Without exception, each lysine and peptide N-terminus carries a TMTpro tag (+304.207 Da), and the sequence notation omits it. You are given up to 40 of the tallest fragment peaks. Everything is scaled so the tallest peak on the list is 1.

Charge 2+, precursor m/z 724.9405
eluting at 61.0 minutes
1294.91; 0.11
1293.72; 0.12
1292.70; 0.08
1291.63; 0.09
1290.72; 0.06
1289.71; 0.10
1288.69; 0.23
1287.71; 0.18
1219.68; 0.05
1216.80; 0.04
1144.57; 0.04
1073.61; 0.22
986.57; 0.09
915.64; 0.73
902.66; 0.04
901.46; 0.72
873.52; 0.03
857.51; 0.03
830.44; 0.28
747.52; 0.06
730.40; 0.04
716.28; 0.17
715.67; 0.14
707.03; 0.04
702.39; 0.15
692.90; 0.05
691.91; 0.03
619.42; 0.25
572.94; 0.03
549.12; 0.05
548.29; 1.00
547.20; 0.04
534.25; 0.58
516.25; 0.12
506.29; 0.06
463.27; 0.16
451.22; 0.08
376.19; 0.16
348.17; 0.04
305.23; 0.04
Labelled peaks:
- y1, 451.22
- y2, 548.29
- y3, 619.42
- y4, 747.52
- y6, 915.64
- y7, 986.57
- y8, 1073.61
- b1, 376.19
- b2, 463.27
- b3, 534.25
- b5, 702.39
- b6, 830.44
- b7, 901.46
- y4-NH3, 730.40
- b3-H2O, 516.25
- a1, 348.17
- a3, 506.29
- a7, 873.52
- precursor-H2O(2+), 715.67
- y2 isotope, 549.12
- b7 isotope, 902.66
Suggested sequence: ASAPAQAPK (very high, 99%)
Modifications: only the fixed ones | Elemental formula: C52[13C]14H111N13[15N]4O18 | Calculated mass: 1447.8644 Da | Precursor mass error: +1.4 ppm | Intensity explained: 77% | Backbone bonds with an ion: 7 of 8 | Source protein: Large ribosomal subunit protein eL29 (Rpl29, P47915) | Neutral mass: 1447.866 Da | Termini: one end was not made by the enzyme

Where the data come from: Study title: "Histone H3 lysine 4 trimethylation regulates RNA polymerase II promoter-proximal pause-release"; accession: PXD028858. Organism(s): Mus musculus. Cell lysates immunoprecipitated with anti-RNAPII (8WG16) or IgG, on-bead trypsin/LysC digestion, TMTpro labelling, pooled, high-pH reversed-phase fractionation into 4 fractions plus unfractionated; nanoAcquity LC on Orbitrap Fusion Lumos. Sample conditions: strain: E14 embryonic stem cells, DPY30-mAID; material: cells; extract: immunoprecipitate; mixed conditions: vehicle (DMSO) 0 h and auxin 8 h; anti-RNA polymerase II and IgG control pull-downs. Cleavage enzyme: trypsin. The instrument was Orbitrap Fusion Lumos, and the fragmentation method was CID. Expect fragment mass errors of up to 0.5 m/z.